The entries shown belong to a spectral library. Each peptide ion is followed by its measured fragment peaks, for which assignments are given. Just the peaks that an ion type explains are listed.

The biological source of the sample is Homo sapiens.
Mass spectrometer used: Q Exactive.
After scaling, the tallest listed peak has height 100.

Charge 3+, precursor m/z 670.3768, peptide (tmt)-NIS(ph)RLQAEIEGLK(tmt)
101.0712   11 (immonium Q),
102.0553   11 (immonium E),
201.0869   10 (internal-AE),
215.1385   5 (internal-EI-CO),
230.1702   100 (whole tag),
243.1337   5 (internal-EI),
316.2183   4 (a1),
344.2133   18 (b1),
376.2758   88 (y1),
429.3018   9 (a2),
457.2971   11 (b2),
489.3598   24 (y2),
526.3192   5 (b3-H3PO4),
546.3816   91 (y3),
562.3243   10 (b8-H3PO4++),
637.7154   4 (precursor-H3PO4+++),
657.4140   9 (y4-H2O),
675.4244   42 (y4),
683.3884   8 (b10-H3PO4++),
788.5087   21 (y5),
917.5498   10 (y6),
988.5851   5 (y7),
1123.6362   9 (b8-H3PO4)
Match confidence: very high

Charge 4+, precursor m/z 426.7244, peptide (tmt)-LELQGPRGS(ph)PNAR
101.0715   23 (immonium Q),
102.0555   12 (immonium E),
112.0874   8 (immonium R-NH3),
158.0927   10 (y1-NH3),
175.1192   25 (y1),
212.1031   3 (internal-PN),
229.1302   4 (y4++),
230.1704   30 (whole tag),
246.1564   14 (y2),
315.2597   15 (a1),
343.1721   5 (y3-NH3),
343.2545   44 (b1),
360.1994   5 (y3),
440.2262   3 (y4-NH3),
444.3024   17 (a2),
447.2390   7 (y9-H3PO4++),
454.2870   4 (b2-H2O),
457.2523   23 (y4),
472.2975   100 (b2),
557.3860   6 (a3),
567.3712   6 (b3-H2O),
583.2949   8 (y6-H3PO4),
585.3812   21 (b3)
Match confidence: very high